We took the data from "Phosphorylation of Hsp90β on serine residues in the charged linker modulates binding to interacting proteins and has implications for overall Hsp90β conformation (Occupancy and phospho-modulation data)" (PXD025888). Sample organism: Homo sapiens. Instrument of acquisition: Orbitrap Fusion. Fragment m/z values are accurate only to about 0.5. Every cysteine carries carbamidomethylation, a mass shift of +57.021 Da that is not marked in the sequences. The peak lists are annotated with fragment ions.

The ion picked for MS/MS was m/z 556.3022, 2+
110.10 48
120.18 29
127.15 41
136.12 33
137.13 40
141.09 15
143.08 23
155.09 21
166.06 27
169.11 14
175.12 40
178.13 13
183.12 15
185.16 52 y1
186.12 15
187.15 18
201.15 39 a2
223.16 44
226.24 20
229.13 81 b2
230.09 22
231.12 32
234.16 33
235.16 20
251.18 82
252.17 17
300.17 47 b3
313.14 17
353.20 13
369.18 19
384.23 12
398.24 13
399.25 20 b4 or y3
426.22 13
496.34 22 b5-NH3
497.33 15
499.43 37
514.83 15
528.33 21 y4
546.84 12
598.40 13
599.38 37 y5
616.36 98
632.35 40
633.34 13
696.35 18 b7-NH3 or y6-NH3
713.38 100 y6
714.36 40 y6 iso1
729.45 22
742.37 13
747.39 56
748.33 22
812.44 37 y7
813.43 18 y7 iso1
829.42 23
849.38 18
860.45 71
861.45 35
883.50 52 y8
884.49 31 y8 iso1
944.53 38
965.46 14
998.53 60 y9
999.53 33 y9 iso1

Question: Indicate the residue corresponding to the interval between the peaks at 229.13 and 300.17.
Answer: The gap amounts to 71.04; the matching residue is alanine (A) at residue mass 71.04.

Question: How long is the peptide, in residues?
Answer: It contains 10 residues.

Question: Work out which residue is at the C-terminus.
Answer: Arginine, symbol R.

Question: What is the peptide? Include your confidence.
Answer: {"IDAVNAETIR(+10.01)": "secure, 99%"}